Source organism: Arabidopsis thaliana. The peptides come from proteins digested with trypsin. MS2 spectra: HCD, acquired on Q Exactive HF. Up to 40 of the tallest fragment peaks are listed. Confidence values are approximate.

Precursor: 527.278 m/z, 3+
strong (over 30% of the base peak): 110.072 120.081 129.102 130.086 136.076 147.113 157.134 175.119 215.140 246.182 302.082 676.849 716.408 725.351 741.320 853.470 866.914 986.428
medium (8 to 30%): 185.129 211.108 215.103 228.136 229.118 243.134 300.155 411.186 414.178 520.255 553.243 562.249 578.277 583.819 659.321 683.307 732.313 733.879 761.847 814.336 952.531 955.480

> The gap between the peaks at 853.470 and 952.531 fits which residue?
The match is valine (V): gap 99.061, residue mass 99.068.

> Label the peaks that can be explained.
y1 at 147.113, y1-H2O at 129.102, imm(H) at 110.072, y12²⁺ at 676.849, y7 at 853.470, y2 at 246.182, imm(Y) at 136.076, y13-NH3²⁺ at 725.351, y6 at 716.408, y1-NH3 at 130.086, b2-NH3 at 211.108, b12-NH3²⁺ at 659.321, y8 at 952.531, b2 at 228.136, int(DV) at 215.103, y10²⁺ at 583.819, y13²⁺ at 733.879

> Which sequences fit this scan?
LNGEDVVHYAHVVK [very high, 99%]

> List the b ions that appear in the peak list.
b2.